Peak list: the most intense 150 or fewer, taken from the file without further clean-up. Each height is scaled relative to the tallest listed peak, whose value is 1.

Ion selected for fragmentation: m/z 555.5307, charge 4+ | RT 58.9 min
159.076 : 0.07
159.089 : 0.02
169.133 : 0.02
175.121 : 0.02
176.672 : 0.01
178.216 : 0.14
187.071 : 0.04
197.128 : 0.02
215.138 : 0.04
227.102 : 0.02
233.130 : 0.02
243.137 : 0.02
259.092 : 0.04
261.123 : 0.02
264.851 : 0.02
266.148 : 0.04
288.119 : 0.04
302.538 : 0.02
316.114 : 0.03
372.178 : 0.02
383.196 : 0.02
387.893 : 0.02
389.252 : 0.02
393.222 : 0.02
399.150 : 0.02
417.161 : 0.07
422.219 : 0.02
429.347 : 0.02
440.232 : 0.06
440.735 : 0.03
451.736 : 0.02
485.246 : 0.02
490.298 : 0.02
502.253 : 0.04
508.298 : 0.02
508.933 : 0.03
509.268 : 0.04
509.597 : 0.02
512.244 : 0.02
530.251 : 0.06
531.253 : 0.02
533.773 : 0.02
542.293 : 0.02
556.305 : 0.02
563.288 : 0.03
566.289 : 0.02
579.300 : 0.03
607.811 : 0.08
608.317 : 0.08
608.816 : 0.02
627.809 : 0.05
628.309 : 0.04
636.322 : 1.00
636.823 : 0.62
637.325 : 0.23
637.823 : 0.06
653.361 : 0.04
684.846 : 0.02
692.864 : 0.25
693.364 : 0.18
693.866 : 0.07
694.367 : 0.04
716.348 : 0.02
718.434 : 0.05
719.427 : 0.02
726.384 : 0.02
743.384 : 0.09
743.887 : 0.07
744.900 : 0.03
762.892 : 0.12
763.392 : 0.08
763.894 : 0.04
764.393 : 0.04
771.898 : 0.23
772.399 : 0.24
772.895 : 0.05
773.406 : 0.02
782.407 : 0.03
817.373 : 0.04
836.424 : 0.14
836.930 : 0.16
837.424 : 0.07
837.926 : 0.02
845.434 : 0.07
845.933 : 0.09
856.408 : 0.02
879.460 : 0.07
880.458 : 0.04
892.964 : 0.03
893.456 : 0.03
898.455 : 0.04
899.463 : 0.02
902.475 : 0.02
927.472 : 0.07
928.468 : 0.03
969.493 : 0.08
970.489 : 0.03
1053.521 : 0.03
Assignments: 159.076 [b2]; 175.121 [y1]; 187.071 [GE internal]; 197.128 [TI-H2O internal]; 215.138 [TI internal]; 259.092 [EE internal]; 288.119 [b3]; 316.114 [GEE internal]; 372.178 [EEI internal]; 399.150 [b4-H2O]; 417.161 [b4]; 502.253 [a5]; 530.251 [b5]; 531.253 [b5 isotope]; 533.773 [y8-NH3^2]; 542.293 [y8^2]; 607.811 [y9^2]; 608.317 [y9^2 isotope]; 608.816 [y9^2 2nd isotope]; 627.809 [y10-NH3^2]; 628.309 [y10-NH3^2 isotope]; 636.322 [y10^2]; 636.823 [y10^2 isotope]; 637.325 [y10^2 2nd isotope]; 637.823 [y10^2 3rd isotope]; 692.864 [y11^2]; 693.364 [y11^2 isotope]; 693.866 [y11^2 2nd isotope]; 694.367 [y11^2 3rd isotope]; 743.384 [y12^2]; 743.887 [y12^2 isotope]; 762.892 [y13-H2O^2]; 763.392 [y13-H2O^2 isotope]; 763.894 [y13-H2O^2 2nd isotope]; 764.393 [y13-H2O^2 3rd isotope]; 771.898 [y13^2]; 772.399 [y13^2 isotope]; 772.895 [y13^2 2nd isotope]; 817.373 [b8-H2O]; 836.424 [y14-H2O^2]; 836.930 [y14-H2O^2 isotope]; 837.424 [y14-H2O^2 2nd isotope]; 837.926 [y14-H2O^2 3rd isotope]; 845.434 [y14^2]; 845.933 [y14^2 isotope]; 892.964 [y15-H2O^2]; 927.472 [y7]; 928.468 [y7 isotope]
Proposed peptide: TGEEIFGTIGMRPNAK(gg)NNR - very high
PTMs: a diglycine remnant of ubiquitin on K16 | Elemental formula: C92H151N31O31S | Bond coverage: 12 of 18 | Taxon: Homo sapiens | Neutral mass: 2218.094 Da

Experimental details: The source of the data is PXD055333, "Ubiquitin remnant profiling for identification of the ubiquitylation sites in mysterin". The biological material was derived from Homo sapiens. Conditions of this sample: strain: HEK293T; material: cells; genotype: mysterin RING finger mutant (H4014N) overexpression; extract: K-ε-GG ubiquitin remnant peptide enrichment. Proteolysis: trypsin. MS instrument: Orbitrap Fusion Lumos | fragmentation: HCD.